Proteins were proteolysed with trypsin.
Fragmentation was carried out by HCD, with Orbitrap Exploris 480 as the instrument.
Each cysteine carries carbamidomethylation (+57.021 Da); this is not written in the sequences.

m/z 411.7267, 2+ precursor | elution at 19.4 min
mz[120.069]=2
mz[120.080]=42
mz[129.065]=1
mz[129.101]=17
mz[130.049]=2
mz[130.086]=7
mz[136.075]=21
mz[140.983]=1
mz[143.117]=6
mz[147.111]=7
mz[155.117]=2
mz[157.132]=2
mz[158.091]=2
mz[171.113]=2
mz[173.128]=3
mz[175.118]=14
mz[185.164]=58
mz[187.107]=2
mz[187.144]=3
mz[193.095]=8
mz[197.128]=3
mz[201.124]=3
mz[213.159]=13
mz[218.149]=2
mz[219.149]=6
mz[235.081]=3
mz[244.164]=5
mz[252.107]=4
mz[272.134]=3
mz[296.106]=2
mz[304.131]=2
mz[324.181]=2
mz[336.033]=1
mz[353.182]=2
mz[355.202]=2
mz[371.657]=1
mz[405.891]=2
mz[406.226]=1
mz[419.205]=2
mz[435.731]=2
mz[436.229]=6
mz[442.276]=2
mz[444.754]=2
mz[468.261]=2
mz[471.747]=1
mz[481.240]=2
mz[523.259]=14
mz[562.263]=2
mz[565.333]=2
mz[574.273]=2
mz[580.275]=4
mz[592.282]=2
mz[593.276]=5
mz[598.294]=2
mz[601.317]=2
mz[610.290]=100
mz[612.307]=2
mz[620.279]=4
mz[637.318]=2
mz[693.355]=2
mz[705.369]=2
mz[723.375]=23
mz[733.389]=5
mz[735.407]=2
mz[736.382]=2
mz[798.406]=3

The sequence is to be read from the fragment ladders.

The precursor at m/z 411.7267 with charge 2+ has a neutral mass of 821.439 Da.

The y series is read from the C-terminus and starts from water plus a proton (19.018):
y1 175.118: +156.100 = R
y3 436.229: +261.111 = a mass that would fit F + N
y4 523.259: +87.030 = S
y5 610.290: +87.031 = S
y6 723.375: +113.085 = L/I
What is left from the last y ion to MH+: 99.07 = V

These steps get as far as VLSS[261.111]R, leaving the gaps open. L is written for L/I.

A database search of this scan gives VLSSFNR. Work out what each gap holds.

The gap of 261.111 is FN, calculated 261.111.
The whole peptide comes to 821.440 Da, against 821.439 measured.

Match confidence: very strong
Identified fragments: 175.118 y1; 436.229 y3; 523.259 y4; 610.290 y5; 723.375 y6; 213.159 b2; 158.091 y1-NH3; 272.134 y2-NH3; 419.205 y3-NH3; 592.282 y5-H2O; 705.369 y6-H2O; 353.182 y6-H2O^2; 185.164 a2; 173.128 internal LS-CO; 201.124 internal LS; 120.080 imm F